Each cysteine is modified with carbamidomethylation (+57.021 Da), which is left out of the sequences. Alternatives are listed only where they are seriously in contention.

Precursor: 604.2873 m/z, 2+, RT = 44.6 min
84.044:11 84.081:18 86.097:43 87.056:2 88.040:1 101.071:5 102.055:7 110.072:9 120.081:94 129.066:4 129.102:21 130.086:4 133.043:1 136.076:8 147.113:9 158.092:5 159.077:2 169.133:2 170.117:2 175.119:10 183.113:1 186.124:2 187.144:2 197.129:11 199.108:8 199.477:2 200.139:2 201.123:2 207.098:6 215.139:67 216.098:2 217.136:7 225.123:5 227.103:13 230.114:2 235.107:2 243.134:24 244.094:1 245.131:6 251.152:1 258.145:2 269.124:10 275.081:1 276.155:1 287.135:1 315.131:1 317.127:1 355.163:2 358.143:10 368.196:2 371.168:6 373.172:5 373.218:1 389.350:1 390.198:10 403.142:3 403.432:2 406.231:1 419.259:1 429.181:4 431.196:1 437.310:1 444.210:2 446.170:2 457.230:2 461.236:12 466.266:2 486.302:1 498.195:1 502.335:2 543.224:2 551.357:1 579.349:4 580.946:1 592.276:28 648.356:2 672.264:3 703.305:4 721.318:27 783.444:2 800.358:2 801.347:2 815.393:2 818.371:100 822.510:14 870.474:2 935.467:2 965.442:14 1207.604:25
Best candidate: EIFPEMANEK (99%)
Modified residues: none; Chemical formula: C53H82N12O18S; Calculated mass: 1206.5591 Da; Precursor error: +0.8 ppm; Observed mass: 1206.560 Da; Stretches of unproven order: E1-I2
Labelled peaks:
E-H2O immonium	84.044
K-NH3 immonium	84.081
L/I immonium	86.097
N immonium	87.056
a1	102.055
F immonium	120.081
y1-H2O	129.102
y1-NH3	130.086
y1	147.113
internal PE-CO	199.108
a2	215.139
internal NE-CO	216.098
b2-H2O	225.123
internal PE	227.103
b2	243.134
internal NE	244.094
y2-H2O	258.145
y2	276.155
internal ANE	315.131
internal MAN	317.127
internal PEM	358.143
y3-NH3	373.172
b3	390.198
internal PEMA	429.181
y4-NH3	444.210
internal EMAN	446.170
y4	461.236
internal PEMAN	543.224
y5	592.276
internal PEMANE	672.264
y6-H2O	703.305
y6	721.318
b7-H2O	800.358
y7-NH3	801.347
b7	818.371
y8	965.442

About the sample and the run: The analysed material came from Schistosoma mansoni. Conditions of this sample: material: esophageal fragment; time: adult, 45 days after mouse infection. Digestion enzyme: trypsin.